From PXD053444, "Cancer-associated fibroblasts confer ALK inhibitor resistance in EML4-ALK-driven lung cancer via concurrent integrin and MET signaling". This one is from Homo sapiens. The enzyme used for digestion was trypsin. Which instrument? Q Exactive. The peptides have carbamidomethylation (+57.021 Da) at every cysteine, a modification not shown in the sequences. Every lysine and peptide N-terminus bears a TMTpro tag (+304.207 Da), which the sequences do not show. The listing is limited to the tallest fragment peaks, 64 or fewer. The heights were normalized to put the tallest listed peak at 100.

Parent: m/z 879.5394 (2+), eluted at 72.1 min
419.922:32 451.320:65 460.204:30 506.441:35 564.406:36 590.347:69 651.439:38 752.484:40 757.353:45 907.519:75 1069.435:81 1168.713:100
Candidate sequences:
1. IGDFGLVTSLK | very high
Mods: only the fixed ones | Chemical formula: C69[13C]14H138N14[15N]4O22 | Calculated mass: 1757.0584 Da | Bonds covered: 6 of 10 | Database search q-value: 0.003 | Protein match: Interferon-induced, double-stranded RNA-activated protein kinase (EIF2AK2, P19525) | Species: Homo sapiens | Stretches of unproven order: I1-D3, F4-L6
Peak assignments: 451.32 = y1 | 564.41 = y2 | 651.44 = y3 | 752.48 = y4 | 1168.71 = y8 | 590.35 = b3 | 907.52 = b6